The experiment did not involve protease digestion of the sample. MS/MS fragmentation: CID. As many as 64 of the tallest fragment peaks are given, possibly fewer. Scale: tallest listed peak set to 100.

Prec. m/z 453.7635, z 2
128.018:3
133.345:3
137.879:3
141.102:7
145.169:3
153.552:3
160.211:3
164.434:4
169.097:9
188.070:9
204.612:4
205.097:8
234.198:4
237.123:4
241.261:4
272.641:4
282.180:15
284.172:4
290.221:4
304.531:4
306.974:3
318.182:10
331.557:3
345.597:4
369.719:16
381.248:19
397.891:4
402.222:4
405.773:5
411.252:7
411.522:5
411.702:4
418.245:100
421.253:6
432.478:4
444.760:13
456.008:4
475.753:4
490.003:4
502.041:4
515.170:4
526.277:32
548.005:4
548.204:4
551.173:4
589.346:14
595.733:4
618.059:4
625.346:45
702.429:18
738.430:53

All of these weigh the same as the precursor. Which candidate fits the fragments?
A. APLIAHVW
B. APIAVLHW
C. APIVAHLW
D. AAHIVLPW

Best fit: C

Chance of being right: 99%
Explained peaks: {"141.102": "a2", "169.097": "b2", "205.097": "y1", "282.180": "b3", "318.182": "y2", "369.719": "y6²⁺", "381.248": "b4", "418.245": "y7²⁺", "421.253": "IVAH internal", "444.760": "prec-H2O²⁺", "526.277": "y4", "589.346": "b6", "625.346": "y5", "702.429": "b7", "738.430": "y6"}